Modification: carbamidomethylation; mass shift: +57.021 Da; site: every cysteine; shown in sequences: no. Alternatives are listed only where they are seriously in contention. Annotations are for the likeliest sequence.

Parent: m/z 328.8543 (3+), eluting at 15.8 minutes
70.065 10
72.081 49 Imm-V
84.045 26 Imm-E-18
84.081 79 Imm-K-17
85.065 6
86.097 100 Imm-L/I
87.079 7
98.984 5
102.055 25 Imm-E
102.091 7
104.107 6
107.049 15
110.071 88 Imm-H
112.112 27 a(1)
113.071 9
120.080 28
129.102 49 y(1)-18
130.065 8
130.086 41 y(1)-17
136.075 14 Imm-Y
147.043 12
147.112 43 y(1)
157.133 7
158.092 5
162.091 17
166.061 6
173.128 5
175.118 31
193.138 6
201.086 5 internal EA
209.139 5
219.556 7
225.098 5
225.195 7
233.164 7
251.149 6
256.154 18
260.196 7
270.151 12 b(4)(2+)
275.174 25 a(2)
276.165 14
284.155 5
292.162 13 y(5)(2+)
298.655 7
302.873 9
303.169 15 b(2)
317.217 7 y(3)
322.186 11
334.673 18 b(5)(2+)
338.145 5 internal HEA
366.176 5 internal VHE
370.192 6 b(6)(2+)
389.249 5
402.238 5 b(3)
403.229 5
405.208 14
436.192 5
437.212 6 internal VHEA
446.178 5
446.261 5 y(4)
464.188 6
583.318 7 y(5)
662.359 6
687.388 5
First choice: (+26)-LYVHEAVK (fairly confident)
Modifications: an acetaldehyde adduct on the N-terminus; Intensity explained: 66%; Bonds covered: 6 of 7; Protein: Plectin (Plec, Q9QXS1); Organism: Mus musculus; Neutral mass: 983.541 Da; Stretches of unproven order: L1-Y2

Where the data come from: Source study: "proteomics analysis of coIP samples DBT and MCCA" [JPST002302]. Organism of origin: Mus musculus. Sample details: genotype: wild type; treatment: anti-MCCA antibody pull-down. Digestion: trypsin. MS/MS on Q Exactive, fragmentation by HCD.